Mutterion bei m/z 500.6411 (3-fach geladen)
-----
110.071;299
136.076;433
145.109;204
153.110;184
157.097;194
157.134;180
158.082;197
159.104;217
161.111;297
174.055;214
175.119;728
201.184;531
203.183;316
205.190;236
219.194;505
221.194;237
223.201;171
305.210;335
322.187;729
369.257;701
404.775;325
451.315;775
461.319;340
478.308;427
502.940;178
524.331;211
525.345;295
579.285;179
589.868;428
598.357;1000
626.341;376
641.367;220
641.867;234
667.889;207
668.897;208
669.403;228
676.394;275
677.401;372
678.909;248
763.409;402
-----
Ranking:
1. [iTRAQ8plex]-K[iTRAQ8plex]AIQEFR, 0.99
Modified residues: an iTRAQ 8-plex tag on the N-terminus and an iTRAQ 8-plex tag on K1 | Formula: C54[13C]14H114N18[15N]2O17 | Share of listed intensity explained: 32% | Protein match: Myosin G (C6JVY9) | Residues: 1012-1018
Assigned peaks:
-----
110.071;299 "?"
136.076;433 "?"
145.109;204 "?"
153.110;184 "?"
157.097;194 "?"
157.134;180 "?"
158.082;197 "?"
159.104;217 "?"
161.111;297 "?"
174.055;214 "?"
175.119;728 "y1+"
201.184;531 "?"
203.183;316 "?"
205.190;236 "?"
219.194;505 "?"
221.194;237 "?"
223.201;171 "?"
305.210;335 "whole tag"
322.187;729 "y2+"
369.257;701 "b1++"
404.775;325 "b2++"
451.315;775 "?"
461.319;340 "b3++"
478.308;427 "?"
502.940;178 "?"
524.331;211 "?"
525.345;295 "b4++"
579.285;179 "y4+"
589.868;428 "b5++"
598.357;1000 "?"
626.341;376 "?"
641.367;220 "?"
641.867;234 "?"
667.889;207 "?"
668.897;208 "?"
669.403;228 "?"
676.394;275 "?"
677.401;372 "?"
678.909;248 "?"
763.409;402 "y6+"
-----

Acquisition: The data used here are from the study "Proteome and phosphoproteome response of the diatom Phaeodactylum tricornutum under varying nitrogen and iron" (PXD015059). Sample source (organism): Phaeodactylum tricornutum. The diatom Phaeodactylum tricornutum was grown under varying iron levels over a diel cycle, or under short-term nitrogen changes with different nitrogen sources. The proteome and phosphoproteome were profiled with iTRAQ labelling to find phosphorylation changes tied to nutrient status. The proteins had been digested by trypsin. Run on LTQ Orbitrap Velos.